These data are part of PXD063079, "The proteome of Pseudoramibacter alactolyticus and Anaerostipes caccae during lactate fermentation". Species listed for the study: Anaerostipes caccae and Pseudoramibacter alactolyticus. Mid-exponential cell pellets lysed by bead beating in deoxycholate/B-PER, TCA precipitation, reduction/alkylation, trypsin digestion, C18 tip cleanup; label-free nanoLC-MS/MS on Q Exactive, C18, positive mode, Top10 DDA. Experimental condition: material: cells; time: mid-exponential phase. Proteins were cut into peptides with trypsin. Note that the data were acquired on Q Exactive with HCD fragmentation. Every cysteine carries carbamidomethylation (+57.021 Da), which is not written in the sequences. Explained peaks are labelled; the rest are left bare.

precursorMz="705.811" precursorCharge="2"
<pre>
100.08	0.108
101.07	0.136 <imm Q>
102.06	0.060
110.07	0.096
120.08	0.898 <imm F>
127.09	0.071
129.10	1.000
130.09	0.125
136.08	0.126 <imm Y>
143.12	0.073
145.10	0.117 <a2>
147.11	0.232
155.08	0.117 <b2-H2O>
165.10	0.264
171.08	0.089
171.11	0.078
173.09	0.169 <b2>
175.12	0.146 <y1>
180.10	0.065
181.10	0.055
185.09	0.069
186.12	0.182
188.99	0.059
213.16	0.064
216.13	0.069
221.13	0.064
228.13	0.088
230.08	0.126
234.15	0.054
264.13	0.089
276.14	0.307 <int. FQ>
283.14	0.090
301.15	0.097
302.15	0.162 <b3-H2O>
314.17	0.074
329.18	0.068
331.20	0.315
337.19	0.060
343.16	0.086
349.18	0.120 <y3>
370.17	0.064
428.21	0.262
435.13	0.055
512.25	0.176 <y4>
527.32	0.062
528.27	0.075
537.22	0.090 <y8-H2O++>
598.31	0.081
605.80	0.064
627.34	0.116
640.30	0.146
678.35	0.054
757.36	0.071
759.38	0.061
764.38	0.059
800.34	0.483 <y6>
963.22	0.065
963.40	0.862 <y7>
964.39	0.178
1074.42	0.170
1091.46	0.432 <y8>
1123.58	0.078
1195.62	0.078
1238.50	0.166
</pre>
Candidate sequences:
1. ATFQYCQYSSR [near certain, 99%]
Chemical formula: C61H87N17O20S | Calculated monoisotopic mass: 1409.6034 Da | Explained intensity: 42% | Bonds covered: 7 of 10 | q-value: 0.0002 | Protein: Oxidoreductase, NAD-binding domain protein (ANACAC_01619, B0MDH6) | Residues: 145-155 | Species: Anaerostipes caccae | Neutral mass: 1409.607 Da